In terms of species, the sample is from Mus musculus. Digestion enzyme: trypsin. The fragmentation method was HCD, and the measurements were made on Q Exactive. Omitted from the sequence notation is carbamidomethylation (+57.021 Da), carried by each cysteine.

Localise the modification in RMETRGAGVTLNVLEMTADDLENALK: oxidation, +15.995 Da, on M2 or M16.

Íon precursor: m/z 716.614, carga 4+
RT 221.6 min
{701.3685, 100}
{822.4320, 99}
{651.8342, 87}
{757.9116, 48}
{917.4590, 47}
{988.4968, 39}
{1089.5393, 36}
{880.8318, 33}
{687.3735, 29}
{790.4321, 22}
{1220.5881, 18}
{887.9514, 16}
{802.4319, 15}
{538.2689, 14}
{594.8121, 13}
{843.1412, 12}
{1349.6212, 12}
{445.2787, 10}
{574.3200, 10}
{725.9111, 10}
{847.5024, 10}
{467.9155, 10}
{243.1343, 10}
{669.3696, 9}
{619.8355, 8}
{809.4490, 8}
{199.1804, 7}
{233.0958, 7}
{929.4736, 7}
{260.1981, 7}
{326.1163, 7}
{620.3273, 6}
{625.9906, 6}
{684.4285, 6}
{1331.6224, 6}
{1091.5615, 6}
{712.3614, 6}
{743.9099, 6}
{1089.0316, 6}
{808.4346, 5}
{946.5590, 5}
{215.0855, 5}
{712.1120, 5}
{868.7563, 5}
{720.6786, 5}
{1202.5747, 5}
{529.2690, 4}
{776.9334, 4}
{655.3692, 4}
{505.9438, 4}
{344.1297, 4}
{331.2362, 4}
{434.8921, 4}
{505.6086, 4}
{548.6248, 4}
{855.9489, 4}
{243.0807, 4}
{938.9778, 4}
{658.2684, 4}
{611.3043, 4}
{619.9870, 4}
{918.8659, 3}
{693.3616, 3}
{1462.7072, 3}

Checked against b12 2+ at 651.8342, b13 2+ at 701.3685 and b15 2+ at 822.4320: M2 fits, no fit for M16. Assigned site M2: RM[Oxidation]ETRGAGVTLNVLEMTADDLENALK.

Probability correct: 0.99
Fragment assignments: 260.1981 y2 | 331.2362 y3 | 445.2787 y4 | 574.3200 y5 | 802.4319 y7 | 917.4590 y8 | 988.4968 y9 | 1089.5393 y10 | 1220.5881 y11 | 1349.6212 y12 | 1462.7072 y13 | 538.2689 b10 2+ | 594.8121 b11 2+ | 651.8342 b12 2+ | 434.8921 b12 3+ | 701.3685 b13 2+ | 467.9155 b13 3+ | 757.9116 b14 2+ | 505.6086 b14 3+ | 822.4320 b15 2+ | 548.6248 b15 3+ | 887.9514 b16 2+ | 625.9906 b17 3+ | 1089.0316 b20 2+ | 868.7563 b24 3+ | 1202.5747 y11-H2O | 1331.6224 y12-H2O | 529.2690 b10-H2O 2+ | 929.4736 b17-H2O 2+ | 712.1120 parent-H2O 4+ | 712.3614 parent-NH3 4+ | 215.0855 internal-MT-H2O | 233.0958 internal-MT | 243.1343 internal-LE | 505.9438 b14 3+ iso1